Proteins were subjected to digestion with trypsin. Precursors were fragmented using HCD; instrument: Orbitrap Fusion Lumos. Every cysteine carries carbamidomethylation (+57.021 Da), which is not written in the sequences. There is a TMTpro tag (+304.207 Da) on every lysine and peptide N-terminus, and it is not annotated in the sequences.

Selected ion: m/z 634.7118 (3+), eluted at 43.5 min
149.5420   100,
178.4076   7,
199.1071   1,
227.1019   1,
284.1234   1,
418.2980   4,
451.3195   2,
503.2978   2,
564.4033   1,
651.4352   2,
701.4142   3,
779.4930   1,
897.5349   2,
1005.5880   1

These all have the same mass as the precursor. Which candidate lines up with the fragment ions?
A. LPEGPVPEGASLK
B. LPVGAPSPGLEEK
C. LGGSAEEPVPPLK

Answer: A (LPEGPVPEGASLK). The number of matched b and y ions is 9 for A, 2 for B and 3 for C.

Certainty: very likely
Fragment annotation:
ion	m/z
b1	418.2980
y1	451.3195
y7++	503.2978
y2	564.4033
y3	651.4352
b4	701.4142
y5	779.4930
b6	897.5349
y7	1005.5880